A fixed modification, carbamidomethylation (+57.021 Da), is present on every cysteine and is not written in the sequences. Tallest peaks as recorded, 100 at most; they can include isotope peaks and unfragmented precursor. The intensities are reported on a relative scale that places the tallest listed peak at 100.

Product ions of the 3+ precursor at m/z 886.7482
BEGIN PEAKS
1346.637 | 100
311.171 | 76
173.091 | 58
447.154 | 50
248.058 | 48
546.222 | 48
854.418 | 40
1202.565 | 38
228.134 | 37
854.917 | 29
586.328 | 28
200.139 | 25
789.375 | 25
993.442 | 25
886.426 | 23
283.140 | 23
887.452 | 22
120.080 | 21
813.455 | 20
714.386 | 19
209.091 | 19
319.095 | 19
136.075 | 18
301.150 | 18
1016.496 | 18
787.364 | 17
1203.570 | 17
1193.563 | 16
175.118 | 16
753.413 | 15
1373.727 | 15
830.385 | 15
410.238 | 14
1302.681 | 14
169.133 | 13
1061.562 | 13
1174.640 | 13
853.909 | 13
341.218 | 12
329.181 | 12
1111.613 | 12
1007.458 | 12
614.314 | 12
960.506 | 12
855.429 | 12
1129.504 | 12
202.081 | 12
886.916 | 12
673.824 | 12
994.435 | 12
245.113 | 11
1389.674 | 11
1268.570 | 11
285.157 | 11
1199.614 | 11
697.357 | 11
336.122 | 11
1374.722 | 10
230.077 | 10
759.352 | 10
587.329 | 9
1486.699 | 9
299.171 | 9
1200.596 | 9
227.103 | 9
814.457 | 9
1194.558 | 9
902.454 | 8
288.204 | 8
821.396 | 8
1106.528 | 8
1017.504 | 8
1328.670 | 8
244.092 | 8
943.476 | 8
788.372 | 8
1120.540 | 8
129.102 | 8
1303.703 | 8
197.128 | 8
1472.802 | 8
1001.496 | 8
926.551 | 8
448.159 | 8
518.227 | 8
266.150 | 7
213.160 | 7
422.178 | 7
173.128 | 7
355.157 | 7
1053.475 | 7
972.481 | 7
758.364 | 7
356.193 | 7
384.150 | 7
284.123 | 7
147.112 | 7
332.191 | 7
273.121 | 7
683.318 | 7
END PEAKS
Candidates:
* DNPPCNTLFIGNLGENINEEELR [90%]
PTMs: only the fixed ones | Formula: C112H176N32O41S | Theoretical neutral mass: 2657.2391 Da | Cleavages seen: 8 of 22 | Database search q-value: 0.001 | Neutral mass: 2657.223 Da
What each peak is:
F immonium	120.080
y1	175.118
a2	202.081
b2	230.077
y2	288.204
y6	789.375
y7	902.454
y17-NH3^2	972.481
y8	1016.496
y8 M+1	1017.504
y10	1202.565
y10 M+1	1203.570
y13	1486.699
Probable co-eluting peptide: NLTVPELTQQMWDAK, charge 2, m/z 887.45; its peaks: y1 147.112, b2 228.134, b3 329.181, y8 1007.458, y9 1120.540, y11 1346.637

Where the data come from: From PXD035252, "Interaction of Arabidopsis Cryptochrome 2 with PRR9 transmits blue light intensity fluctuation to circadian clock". Sampled organism(s): Arabidopsis thaliana. Conditions of this sample: genotype: PRR9:PRR9-GFP transgenic; material: seedlings; treatment: blue light 40 µmol m-2 s-1; time: 5 h blue light from ZT0 (ZT5); medium: MS medium with 3% sucrose; extract: GFP-Trap immunoprecipitation of PRR9-GFP, on-bead trypsin digest. The digest was prepared with trypsin. Setup: Orbitrap Fusion Lumos, HCD.